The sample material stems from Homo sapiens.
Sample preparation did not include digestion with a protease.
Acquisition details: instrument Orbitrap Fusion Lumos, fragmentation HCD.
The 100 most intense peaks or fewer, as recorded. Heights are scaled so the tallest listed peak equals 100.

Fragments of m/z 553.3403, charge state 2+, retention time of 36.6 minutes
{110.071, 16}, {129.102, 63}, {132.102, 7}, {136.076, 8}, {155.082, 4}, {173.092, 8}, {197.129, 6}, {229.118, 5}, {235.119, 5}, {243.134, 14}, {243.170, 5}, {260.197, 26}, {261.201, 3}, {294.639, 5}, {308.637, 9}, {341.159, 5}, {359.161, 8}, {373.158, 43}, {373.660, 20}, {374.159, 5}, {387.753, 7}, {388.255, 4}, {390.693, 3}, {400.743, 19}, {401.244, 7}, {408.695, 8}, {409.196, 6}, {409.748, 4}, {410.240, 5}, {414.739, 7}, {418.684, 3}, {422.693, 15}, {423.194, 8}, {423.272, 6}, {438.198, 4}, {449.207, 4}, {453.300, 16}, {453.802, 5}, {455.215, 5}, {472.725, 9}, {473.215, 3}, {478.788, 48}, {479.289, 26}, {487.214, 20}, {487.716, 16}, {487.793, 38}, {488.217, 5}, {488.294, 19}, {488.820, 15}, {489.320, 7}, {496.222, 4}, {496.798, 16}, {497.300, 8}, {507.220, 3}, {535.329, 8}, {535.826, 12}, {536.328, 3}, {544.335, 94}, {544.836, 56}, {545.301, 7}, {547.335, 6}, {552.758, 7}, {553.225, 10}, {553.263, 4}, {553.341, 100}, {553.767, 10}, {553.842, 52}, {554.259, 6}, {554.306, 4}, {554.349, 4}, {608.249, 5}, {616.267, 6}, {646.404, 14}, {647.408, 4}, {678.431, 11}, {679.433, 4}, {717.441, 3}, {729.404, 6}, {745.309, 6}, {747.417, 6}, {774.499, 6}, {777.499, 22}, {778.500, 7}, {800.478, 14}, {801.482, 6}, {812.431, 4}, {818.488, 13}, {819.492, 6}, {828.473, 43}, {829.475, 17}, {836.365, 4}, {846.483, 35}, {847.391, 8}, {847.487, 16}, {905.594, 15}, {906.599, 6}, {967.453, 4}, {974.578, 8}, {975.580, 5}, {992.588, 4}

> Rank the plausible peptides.
EAKVRYVKL, very strong

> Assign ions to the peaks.
y1+	132.102
immonium Y	136.076
a2+	173.092
y2-NH3+	243.170
y2+	260.197
y2+ isotope	261.201
b4-H2O+	410.240
b7-H2O++	414.739
y7++	453.300
y7++ isotope	453.802
b8-H2O++	478.788
b8-H2O++ isotope	479.289
b8++	487.793
b8++ isotope	488.294
y8++	488.820
y8++ isotope	489.320
prec-H2O++	544.335
prec-H2O++ isotope	544.836
int KVRY	547.335
prec++	553.341
prec++ isotope	553.842
prec++ 2nd isotope	554.349
y5+	678.431
y5+ isotope	679.433
b6-H2O+	729.404
b6+	747.417
y6+	777.499
y6+ isotope	778.500
a7+	818.488
a7+ isotope	819.492
b7-H2O+	828.473
b7-H2O+ isotope	829.475
b7+	846.483
b7+ isotope	847.487
y7+	905.594
y7+ isotope	906.599
b8+	974.578
b8+ isotope	975.580

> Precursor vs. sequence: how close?
By calculation the m/z is 553.3400, which means an error of +0.5 ppm.

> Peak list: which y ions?
y1, y2, y5, y6, y7 and y8.

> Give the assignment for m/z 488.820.
m/z 488.820 is due to y8++, that is, the last 8 residues (AKVRYVKL), charge 2+.

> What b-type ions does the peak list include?
b6, b7 and b8.